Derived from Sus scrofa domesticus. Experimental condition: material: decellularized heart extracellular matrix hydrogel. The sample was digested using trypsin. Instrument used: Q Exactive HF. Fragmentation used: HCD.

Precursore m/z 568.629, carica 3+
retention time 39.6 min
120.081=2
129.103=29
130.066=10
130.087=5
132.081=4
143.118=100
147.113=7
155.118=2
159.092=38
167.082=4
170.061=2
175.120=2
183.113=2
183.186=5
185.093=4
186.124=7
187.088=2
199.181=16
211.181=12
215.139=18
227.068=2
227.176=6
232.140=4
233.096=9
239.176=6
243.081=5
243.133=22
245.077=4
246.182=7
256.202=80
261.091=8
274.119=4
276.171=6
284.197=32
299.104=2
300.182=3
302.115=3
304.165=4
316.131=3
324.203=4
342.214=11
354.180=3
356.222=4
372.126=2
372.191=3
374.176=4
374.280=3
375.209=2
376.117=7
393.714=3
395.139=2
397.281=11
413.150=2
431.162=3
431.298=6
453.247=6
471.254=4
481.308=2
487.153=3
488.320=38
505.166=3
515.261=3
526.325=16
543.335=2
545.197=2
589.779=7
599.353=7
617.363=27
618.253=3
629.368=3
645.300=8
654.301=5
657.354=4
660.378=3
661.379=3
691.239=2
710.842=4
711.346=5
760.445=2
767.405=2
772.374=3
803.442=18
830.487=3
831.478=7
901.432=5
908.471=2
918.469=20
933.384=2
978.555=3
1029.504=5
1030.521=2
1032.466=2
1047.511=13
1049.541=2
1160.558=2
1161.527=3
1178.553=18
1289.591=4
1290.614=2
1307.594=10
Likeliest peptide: [Carbamidomethyl]-LLIEMEDWEGGKVK
Estimated confidence: likely, 75%
Runners-up: something unlisted (unlikely, 25%)
Neutral mass: 1702.865 Da
Peak annotations:
143.118: a1
256.202: a2
488.320: y5
159.092: immonium W
284.197: b2
129.103: y1-H2O
617.363: y6
243.133: internal-IE
918.469: y8
1178.553: y10
803.442: y7
215.139: internal-IE-CO
526.325: b4
199.181: internal-LI-CO
1047.511: y9
342.214: internal-GGKV
397.281: b3
1307.594: y11
233.096: internal-EM-CO
645.300: y11-H2O++
261.091: internal-EM
147.113: y1
589.779: y10++
376.117: internal-MED
186.124: internal-GK
599.353: y6-H2O
246.182: y2
227.176: internal-LI
431.298: y4
654.301: y11++
711.346: y12++ M+1
901.432: b7
1029.504: y9-H2O
130.087: y1-NH3
243.081: internal-EM-H2O
245.077: internal-ED
374.176: internal-IEM
710.842: y12++
274.119: internal-DW-CO
1289.591: y11-H2O
302.115: internal-DW
372.191: internal-EGGK
374.280: y3
300.182: y6-H2O++
316.131: internal-WE
393.714: y7-NH3++
1161.527: y10-NH3
227.068: internal-ED-H2O